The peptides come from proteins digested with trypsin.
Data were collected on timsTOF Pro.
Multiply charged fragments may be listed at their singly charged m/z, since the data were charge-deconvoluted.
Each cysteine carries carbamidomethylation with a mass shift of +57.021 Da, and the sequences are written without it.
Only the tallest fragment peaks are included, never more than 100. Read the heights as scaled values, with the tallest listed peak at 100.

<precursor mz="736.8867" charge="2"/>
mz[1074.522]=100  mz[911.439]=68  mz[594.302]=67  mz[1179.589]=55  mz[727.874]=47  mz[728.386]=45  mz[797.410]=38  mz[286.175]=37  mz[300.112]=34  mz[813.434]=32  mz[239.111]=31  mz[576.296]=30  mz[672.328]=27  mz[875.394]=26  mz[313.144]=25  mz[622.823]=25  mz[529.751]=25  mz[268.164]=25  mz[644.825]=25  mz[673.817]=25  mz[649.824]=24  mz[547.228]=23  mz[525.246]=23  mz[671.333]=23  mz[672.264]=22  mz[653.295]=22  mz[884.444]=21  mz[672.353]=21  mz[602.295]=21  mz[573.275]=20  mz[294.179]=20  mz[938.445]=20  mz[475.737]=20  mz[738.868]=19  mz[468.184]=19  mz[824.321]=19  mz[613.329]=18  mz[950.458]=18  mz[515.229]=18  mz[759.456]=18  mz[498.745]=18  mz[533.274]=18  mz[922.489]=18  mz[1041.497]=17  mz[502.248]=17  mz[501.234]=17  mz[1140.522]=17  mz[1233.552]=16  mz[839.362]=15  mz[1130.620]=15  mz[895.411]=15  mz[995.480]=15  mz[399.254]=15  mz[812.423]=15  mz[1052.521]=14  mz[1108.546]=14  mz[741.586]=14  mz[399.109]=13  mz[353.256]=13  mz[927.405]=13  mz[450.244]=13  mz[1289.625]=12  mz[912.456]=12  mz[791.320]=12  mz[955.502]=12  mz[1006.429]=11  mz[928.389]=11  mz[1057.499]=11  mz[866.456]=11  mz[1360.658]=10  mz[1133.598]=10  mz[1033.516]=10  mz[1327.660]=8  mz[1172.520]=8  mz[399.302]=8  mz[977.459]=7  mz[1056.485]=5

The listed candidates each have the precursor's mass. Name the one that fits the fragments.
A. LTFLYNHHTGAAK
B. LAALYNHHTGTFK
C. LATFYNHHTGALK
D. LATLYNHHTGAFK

Best fit: D

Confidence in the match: 99%
Annotation: 268.164: b3-H2O, 286.175: b3, 294.179: y2, 399.254: b4, 475.737: b8²⁺, 594.302: y10²⁺, 644.825: y11²⁺, 671.333: y12-H2O²⁺, 727.874: p-H2O²⁺, 728.386: p-NH3²⁺, 797.410: y7, 813.434: b7, 911.439: y8, 1033.516: b9-H2O, 1056.485: y9-H2O, 1057.499: y9-NH3, 1074.522: y9, 1108.546: b10, 1179.589: b11